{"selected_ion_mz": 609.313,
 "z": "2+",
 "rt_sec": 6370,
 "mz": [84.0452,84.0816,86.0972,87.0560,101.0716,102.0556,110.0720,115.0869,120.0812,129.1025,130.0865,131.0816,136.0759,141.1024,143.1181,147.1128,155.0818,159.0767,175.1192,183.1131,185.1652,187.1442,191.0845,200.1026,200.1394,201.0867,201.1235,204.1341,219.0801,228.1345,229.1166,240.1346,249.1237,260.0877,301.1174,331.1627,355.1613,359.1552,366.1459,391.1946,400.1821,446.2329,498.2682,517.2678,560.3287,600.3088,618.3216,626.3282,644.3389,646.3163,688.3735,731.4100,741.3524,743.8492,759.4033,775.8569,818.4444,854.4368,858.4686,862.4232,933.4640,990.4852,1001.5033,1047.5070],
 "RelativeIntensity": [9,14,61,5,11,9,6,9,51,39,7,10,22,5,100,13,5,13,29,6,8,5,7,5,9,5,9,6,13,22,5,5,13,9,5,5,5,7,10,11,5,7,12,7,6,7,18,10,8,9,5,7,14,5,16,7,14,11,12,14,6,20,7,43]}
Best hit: [Carbamidomethyl]-LGGDSINITDR
How sure: moderate, 80%
Other possibilities: none close
Measured neutral mass: 1216.611 Da
What each peak is:
86.0972,immonium L/I
87.0560,immonium N
143.1181,a1
175.1192,y1
183.1131,internal SI-H2O
200.1394,a2
201.1235,internal SI
228.1345,b2
260.0877,internal GDS
391.1946,y3
400.1821,b4
618.3216,y5
731.4100,y6
818.4444,y7
933.4640,y8
990.4852,y9
1047.5070,y10

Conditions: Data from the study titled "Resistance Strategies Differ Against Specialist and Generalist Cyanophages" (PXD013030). Sample conditions: organism: Synechococcus; treatment: cyanophage infection. Peptides were generated by digestion with trypsin. Instrument: Q Exactive (fragmentation by HCD).